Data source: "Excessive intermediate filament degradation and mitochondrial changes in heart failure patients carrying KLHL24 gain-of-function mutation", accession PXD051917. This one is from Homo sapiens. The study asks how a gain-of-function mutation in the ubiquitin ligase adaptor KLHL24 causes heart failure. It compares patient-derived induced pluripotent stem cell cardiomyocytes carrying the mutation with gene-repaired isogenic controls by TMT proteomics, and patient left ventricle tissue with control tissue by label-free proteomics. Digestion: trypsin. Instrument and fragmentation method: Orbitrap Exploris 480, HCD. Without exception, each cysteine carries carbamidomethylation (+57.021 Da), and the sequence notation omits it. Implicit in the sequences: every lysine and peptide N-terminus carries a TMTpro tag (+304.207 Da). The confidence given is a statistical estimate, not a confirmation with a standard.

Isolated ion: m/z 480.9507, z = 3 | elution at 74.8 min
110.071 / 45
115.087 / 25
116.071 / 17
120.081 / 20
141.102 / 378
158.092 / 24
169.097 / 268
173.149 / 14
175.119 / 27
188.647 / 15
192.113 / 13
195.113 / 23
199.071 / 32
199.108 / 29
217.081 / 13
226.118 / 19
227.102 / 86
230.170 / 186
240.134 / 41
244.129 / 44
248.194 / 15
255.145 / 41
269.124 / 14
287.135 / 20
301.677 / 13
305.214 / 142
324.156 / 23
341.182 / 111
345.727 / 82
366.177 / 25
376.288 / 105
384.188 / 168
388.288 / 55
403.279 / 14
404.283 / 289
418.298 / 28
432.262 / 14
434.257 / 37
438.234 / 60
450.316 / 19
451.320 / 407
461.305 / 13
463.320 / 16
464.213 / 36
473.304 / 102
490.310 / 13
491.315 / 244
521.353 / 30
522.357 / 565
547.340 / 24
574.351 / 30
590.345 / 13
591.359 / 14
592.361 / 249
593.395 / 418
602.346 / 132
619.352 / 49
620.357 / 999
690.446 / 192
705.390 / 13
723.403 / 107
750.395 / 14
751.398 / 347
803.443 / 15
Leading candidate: VSEMPAAK 0.99
Mods: only the fixed ones
Mass error: -0.0 ppm
Backbone bonds with an ion: 7 of 7
From protein: General transcription factor IIF subunit 1 (GTF2F1, P35269)
Residues: 414-421
Order not fixed by the main ion series: none
Fragment ions:
110.071 / 45 ?
115.087 / 25 ?
116.071 / 17 ?
120.081 / 20 ?
141.102 / 378 internal PA-CO
158.092 / 24 ?
169.097 / 268 internal PA
173.149 / 14 ?
175.119 / 27 ?
188.647 / 15 ?
192.113 / 13 ?
195.113 / 23 ?
199.071 / 32 internal SE-H2O
199.108 / 29 ?
217.081 / 13 internal SE
226.118 / 19 ?
227.102 / 86 ?
230.170 / 186 ?
240.134 / 41 internal PAA
244.129 / 44 ?
248.194 / 15 ?
255.145 / 41 ?
269.124 / 14 ?
287.135 / 20 ?
301.677 / 13 ?
305.214 / 142 tag ion
324.156 / 23 ?
341.182 / 111 ?
345.727 / 82 y4++
366.177 / 25 ?
376.288 / 105 a1
384.188 / 168 ?
388.288 / 55 ?
403.279 / 14 ?
404.283 / 289 b1
418.298 / 28 ?
432.262 / 14 ?
434.257 / 37 ?
438.234 / 60 ?
450.316 / 19 ?
451.320 / 407 y1
461.305 / 13 ?
463.320 / 16 a2
464.213 / 36 ?
473.304 / 102 b2-H2O
490.310 / 13 ?
491.315 / 244 b2
521.353 / 30 ?
522.357 / 565 y2
547.340 / 24 ?
574.351 / 30 ?
590.345 / 13 ?
591.359 / 14 ?
592.361 / 249 a3
593.395 / 418 y3
602.346 / 132 b3-H2O
619.352 / 49 ?
620.357 / 999 b3
690.446 / 192 y4
705.390 / 13 ?
723.403 / 107 a4
750.395 / 14 ?
751.398 / 347 b4
803.443 / 15 ?